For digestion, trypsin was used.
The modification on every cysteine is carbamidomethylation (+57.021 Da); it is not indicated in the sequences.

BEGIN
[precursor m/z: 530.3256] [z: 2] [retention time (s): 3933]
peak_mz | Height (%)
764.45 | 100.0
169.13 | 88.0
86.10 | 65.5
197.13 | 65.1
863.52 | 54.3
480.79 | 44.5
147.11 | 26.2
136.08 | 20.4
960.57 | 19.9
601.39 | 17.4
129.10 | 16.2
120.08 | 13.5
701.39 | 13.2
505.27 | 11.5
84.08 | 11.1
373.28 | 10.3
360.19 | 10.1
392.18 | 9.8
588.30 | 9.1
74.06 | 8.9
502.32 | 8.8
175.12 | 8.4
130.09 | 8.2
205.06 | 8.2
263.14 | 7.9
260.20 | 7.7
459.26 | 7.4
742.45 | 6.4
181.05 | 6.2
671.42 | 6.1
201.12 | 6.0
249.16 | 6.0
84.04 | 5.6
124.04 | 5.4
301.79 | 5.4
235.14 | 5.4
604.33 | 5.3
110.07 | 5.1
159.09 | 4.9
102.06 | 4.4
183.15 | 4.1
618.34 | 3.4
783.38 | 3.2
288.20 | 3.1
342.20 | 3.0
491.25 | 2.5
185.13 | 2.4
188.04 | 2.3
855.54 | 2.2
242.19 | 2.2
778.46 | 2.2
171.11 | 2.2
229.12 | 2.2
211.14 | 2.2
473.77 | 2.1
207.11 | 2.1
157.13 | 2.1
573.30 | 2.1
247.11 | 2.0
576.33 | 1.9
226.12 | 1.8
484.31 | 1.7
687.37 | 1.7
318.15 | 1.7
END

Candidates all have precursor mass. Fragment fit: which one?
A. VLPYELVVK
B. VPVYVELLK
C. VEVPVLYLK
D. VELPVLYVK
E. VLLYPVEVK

Answer: B

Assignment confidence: confident, 99%
Peak labels:
84.04 immonium E-H2O
84.08 immonium K-NH3
86.10 immonium L/I
102.06 immonium E
129.10 y1-H2O
130.09 y1-NH3
136.08 immonium Y
147.11 y1
169.13 a2
197.13 b2
201.12 internal-VE-CO
229.12 internal-VE
235.14 internal-VY-CO
242.19 y2-H2O
260.20 y2
263.14 internal-VY
342.20 internal-VEL
360.19 internal-PVY
373.28 y3
392.18 internal-YVE
459.26 b4
480.79 y8(2+)
484.31 y4-H2O
491.25 internal-VYVE
502.32 y4
505.27 internal-YVEL
588.30 internal-PVYVE
601.39 y5
687.37 b6
701.39 internal-PVYVEL
764.45 y6
863.52 y7
960.57 y8